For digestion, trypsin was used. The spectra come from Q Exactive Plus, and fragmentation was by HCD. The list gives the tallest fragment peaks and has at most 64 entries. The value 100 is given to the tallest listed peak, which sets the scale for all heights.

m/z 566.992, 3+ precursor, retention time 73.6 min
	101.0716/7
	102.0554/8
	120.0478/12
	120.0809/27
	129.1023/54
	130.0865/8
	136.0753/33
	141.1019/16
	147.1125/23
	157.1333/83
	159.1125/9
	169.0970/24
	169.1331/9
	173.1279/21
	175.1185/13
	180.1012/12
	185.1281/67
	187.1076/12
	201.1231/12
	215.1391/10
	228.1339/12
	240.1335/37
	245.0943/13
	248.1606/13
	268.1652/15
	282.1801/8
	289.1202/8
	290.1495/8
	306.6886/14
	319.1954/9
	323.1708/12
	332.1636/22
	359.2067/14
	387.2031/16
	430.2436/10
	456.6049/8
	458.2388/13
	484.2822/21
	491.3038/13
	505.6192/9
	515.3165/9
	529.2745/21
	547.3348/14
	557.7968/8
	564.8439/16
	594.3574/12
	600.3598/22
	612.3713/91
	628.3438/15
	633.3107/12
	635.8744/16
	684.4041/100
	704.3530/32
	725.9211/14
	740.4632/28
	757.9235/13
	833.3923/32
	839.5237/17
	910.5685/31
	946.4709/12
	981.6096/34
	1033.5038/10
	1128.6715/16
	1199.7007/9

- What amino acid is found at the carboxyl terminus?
  K = lysine.

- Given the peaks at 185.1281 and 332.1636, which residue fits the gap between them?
  The step is 147.0355; methionine (M) with oxidation has residue mass 147.0354 and matches it.

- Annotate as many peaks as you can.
  147.1125 y1 | 248.1606 y2 | 319.1954 y3 | 515.3165 y5 | 612.3713 y6 | 306.6886 y6(2+) | 740.4632 y7 | 839.5237 y8 | 910.5685 y9 | 981.6096 y10 | 491.3038 y10(2+) | 1128.6715 y11 | 564.8439 y11(2+) | 1199.7007 y12 | 600.3598 y12(2+) | 635.8744 y13(2+) | 684.4041 y14(2+) | 456.6049 y14(3+) | 757.9235 y15(2+) | 505.6192 y15(3+) | 185.1281 b2 | 332.1636 b3 | 129.1023 y1-H2O | 130.0865 y1-NH3 | 201.1231 y4-NH3(2+) | 594.3574 y6-H2O | 725.9211 y15-CH4SO(2+) | 268.1652 b3-CH4SO | 157.1333 a2 | 141.1019 internal PA-CO | 169.0970 internal PA | 240.1335 internal PAA | 245.0943 internal M(ox)P | 290.1495 internal AAF | 387.2031 internal PAAF | 458.2388 internal PAAFA | 529.2745 internal PAAFAA | 120.0809 F immonium

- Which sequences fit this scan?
  * ALM(ox)PAAFAAVKPPVATK - confident